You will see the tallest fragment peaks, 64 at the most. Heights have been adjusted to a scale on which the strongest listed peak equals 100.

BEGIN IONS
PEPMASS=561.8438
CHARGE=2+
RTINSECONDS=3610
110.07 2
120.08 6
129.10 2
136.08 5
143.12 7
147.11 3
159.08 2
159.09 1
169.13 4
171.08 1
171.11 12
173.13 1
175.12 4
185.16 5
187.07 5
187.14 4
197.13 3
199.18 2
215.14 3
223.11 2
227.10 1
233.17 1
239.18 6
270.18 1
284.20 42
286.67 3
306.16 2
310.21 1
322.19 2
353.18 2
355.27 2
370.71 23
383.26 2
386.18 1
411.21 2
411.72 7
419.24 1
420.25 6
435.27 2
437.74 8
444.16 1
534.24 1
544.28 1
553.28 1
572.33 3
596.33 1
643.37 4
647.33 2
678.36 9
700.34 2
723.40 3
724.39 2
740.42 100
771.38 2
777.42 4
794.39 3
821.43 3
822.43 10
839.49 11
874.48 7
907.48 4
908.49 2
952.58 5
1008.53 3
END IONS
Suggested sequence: GLLVPAHIFR - 99%
Molecular formula: C54H87N15O11; Precursor error: +1.9 ppm; Intensity explained: 66%; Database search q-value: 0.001; Protein match: Fibulin-2 (Fbln2, P37889); Precursor neutral mass: 1121.673 Da; Order not fixed by the main ion series: G1-L2
Assigned peaks: 110.07 [immonium H], 120.08 [immonium F], 143.12 [a2], 169.13 [int VP-CO], 171.11 [b2], 175.12 [y1], 197.13 [int VP], 284.20 [b3], 306.16 [int PAH], 310.21 [int LVP], 322.19 [y2], 355.27 [a4], 370.71 [y6^2], 383.26 [b4], 419.24 [int PAHI], 420.25 [y7^2], 435.27 [y3], 572.33 [y4], 643.37 [y5], 723.40 [y6-NH3], 740.42 [y6], 839.49 [y7], 952.58 [y8]

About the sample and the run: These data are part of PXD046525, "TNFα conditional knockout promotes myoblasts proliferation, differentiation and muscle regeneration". In terms of species, the sample is from Mus musculus. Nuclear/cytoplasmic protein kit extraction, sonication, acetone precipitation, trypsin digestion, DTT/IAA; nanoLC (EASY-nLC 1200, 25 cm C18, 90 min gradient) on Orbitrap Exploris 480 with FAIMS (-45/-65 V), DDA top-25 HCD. Experimental condition: material: primary myoblasts; genotype: floxed control (Tnf flox); time: 2 days differentiation; extract: nuclear protein fraction. The protease here was trypsin. The spectra come from Orbitrap Exploris 480, and fragmentation was by HCD.